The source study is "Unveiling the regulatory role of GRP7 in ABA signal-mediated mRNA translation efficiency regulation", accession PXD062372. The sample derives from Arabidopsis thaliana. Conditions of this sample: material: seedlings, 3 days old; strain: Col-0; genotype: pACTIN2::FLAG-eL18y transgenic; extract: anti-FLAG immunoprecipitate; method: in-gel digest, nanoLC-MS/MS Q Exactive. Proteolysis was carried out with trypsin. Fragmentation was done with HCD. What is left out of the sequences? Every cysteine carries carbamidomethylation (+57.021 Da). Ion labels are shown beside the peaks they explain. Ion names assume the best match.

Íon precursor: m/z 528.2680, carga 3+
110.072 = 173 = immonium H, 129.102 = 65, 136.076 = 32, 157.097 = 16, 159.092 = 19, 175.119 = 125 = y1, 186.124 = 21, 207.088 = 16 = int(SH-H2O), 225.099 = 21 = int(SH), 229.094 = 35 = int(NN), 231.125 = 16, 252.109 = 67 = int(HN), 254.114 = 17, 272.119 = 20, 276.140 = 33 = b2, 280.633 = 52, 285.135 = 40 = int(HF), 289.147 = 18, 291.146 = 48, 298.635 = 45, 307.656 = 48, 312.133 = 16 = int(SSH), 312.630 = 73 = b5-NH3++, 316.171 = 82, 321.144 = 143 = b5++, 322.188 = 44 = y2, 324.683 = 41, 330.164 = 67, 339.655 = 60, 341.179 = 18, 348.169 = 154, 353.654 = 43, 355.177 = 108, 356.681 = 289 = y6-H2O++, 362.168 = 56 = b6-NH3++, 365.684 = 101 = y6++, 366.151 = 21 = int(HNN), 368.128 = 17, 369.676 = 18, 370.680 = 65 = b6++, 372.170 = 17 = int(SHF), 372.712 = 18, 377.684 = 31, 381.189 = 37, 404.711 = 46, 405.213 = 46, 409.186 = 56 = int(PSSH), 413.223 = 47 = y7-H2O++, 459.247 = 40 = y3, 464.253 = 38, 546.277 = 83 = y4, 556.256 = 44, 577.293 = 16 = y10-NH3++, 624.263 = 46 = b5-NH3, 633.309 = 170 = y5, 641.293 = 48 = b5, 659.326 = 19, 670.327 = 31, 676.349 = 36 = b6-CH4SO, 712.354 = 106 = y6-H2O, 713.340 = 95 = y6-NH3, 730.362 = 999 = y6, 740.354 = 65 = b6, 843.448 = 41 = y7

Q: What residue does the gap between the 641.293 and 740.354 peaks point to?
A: The gap amounts to 99.061; the matching residue is valine (V) at residue mass 99.068.

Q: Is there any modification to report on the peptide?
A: Yes, the peptide bears oxidation on M1.

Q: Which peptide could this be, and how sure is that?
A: M(ox)KHNNVIPSSHFR
How sure: 99%
Alternative assignments: none found

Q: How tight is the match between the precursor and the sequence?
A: m/z calculated: 528.2684. Resulting error: -0.8 ppm.

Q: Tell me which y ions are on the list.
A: y1, y2, y3, y4, y5, y6 and y7.